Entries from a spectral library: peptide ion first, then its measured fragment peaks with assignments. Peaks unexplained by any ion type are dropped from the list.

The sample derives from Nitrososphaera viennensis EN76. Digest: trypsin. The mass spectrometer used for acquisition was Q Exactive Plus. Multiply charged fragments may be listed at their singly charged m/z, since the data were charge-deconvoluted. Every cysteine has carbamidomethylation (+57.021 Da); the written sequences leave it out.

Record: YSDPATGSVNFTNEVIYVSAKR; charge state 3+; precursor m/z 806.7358
169.0970	18.0 = internal PA
175.1184	15.8 = y1
185.0934	4.7 = internal DP-CO
213.0867	9.9 = internal DP
216.0990	2.5 = internal TN
223.1077	19.3 = a2
226.0832	2.3 = internal NE-H2O
233.0916	12.5 = b2-H2O
244.0923	3.8 = internal NE
251.1029	14.1 = b2
252.1338	4.2 = internal PAT-H2O
270.1448	11.0 = internal PAT
280.6803	2.3 = y5++
284.1231	8.6 = internal DPA
301.1506	2.6 = internal SVN
327.1667	2.4 = internal PATG
345.1404	3.8 = internal TNE
348.1187	22.5 = b3-H2O
362.2084	6.6 = y6++
366.1294	19.3 = b3
374.2516	7.0 = y3
385.1713	7.0 = internal DPAT
414.2002	3.9 = internal PATGS
461.2830	46.7 = y4
534.2182	6.8 = b5
560.3502	42.2 = y5
635.2686	3.0 = b6
723.4144	100.0 = y6
762.3949	3.1 = y13-NH3++
770.9048	3.9 = y13++
836.5000	89.4 = y7
892.4637	14.7 = y16++
935.5680	35.3 = y8
942.9931	15.7 = y17++
978.5061	3.1 = y18++
1064.6066	14.3 = y9
1178.6523	28.4 = y10
1279.6991	41.7 = y11
1426.7767	23.2 = y12
1540.8044	38.9 = y13
2053.0659	30.2 = y19
Estimated confidence: 99%